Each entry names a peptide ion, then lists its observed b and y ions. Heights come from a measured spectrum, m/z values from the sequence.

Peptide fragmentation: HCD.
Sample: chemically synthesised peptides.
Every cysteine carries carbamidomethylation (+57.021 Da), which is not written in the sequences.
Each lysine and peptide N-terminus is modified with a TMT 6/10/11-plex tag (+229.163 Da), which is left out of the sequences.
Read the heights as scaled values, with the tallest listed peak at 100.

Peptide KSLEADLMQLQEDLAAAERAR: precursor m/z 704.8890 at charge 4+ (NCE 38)
175.119|19 "y1"
201.632|11 "y3++"
246.156|4 "y2"
294.218|6 "b1++"
337.191|6 "y6++"
337.734|9 "b2++"
372.709|6 "y7++"
394.276|7 "b3++"
402.257|7 "y3"
429.251|57 "y8++"
458.797|20 "b4++"
486.765|9 "y9++"
494.316|9 "b5++"
531.300|4 "y4"
551.829|100 "b6++"
602.337|7 "y5"
608.371|81 "b7++"
615.315|4 "y11++"
671.857|13 "y12++"
673.374|13 "y6"
673.891|46 "b8++"
735.887|4 "y13++"
737.921|54 "b9++"
744.411|11 "y7"
794.463|9 "b10++"
801.407|6 "y14++"
857.495|9 "y8"
857.949|11 "y15++"
915.462|4 "y16++"
950.981|6 "y17++"
972.522|7 "y9"
980.527|7 "b13++"
1015.502|6 "y18++"
1101.565|4 "y10"
1102.651|6 "b6"
1115.560|4 "y20++"
1215.735|4 "b7"
1346.775|4 "b8"

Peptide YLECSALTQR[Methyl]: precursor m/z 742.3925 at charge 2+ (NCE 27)
189.135|82 "y1"
317.193|11 "y2"
393.234|100 "b1"
418.241|11 "y3"
506.318|59 "b2"
531.325|7 "y4"
602.362|9 "y5"
635.360|67 "b3"
689.394|25 "y6"
795.391|13 "b4"
849.425|48 "y7"
882.423|12 "b5"
953.460|29 "b6"
978.467|34 "y8"
1066.544|31 "b7"
1091.551|55 "y9"
1167.592|23 "b8"
1295.650|30 "b9"

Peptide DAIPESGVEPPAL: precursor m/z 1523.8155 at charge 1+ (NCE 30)
300.192|4 "y3"
345.197|4 "b1"
397.245|43 "y4"
416.234|9 "b2"
526.287|2 "y5"
529.318|50 "b3"
626.371|2 "b4"
755.414|10 "b5"
842.446|8 "b6"
899.467|9 "b7"
995.504|21 "y10"
998.536|26 "b8"
1108.589|2 "y11"
1127.578|100 "b9"
1224.631|6 "b10"
1392.721|4 "b12"

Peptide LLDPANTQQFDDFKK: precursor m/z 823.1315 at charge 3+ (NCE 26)
343.254|8 "b1"
376.276|5 "y1"
440.805|34 "y3++"
456.338|6 "b2"
498.318|27 "y4++"
555.832|2 "y5++"
571.365|66 "b3"
629.366|3 "y6++"
693.395|3 "y7++"
733.534|2 "y2"
739.455|3 "b5"
757.424|2 "y8++"
807.948|4 "y9++"
853.498|3 "b6"
864.970|2 "y10++"
880.602|4 "y3"
900.488|1 "y11++"
949.015|100 "y12++"
954.546|2 "b7"
1006.528|9 "y13++"
1046.559|5 "b14++"
1063.070|10 "y14++"
1082.604|3 "b8"
1110.656|3 "y5"
1210.663|1 "b9"
1257.724|3 "y6"
1385.783|1 "y7"
1472.758|6 "b11"
1587.785|6 "b12"

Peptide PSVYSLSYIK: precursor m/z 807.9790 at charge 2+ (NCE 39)
376.276|100 "y1"
414.255|48 "b2"
489.360|33 "y2"
513.323|41 "b3"
652.423|23 "y3"
676.387|32 "b4"
739.455|31 "y4"
763.419|31 "b5"
852.539|11 "y5"
876.503|15 "b6"
939.571|16 "y6"
963.535|21 "b7"
1102.635|14 "y7"
1126.598|9 "b8"
1239.682|7 "b9"

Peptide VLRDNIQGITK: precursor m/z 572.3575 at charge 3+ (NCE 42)
299.716|9 "b3++"
329.239|39 "b1"
357.229|43 "b4++"
376.276|98 "y1"
414.250|26 "b5++"
442.323|23 "b2"
470.793|8 "b6++"
477.323|100 "y2"
534.822|22 "b7++"
559.324|4 "y8++"
563.333|47 "b8++"
590.407|17 "y3"
598.424|5 "b3"
619.875|18 "b9++"
647.429|74 "y4"
670.398|8 "b10++"
693.917|11 "y10++"
713.451|12 "b4"
775.488|24 "y5"
827.494|12 "b5"
888.572|6 "y6"
940.578|5 "b6"
1002.615|7 "y7"
1068.636|6 "b7"
1125.658|12 "b8"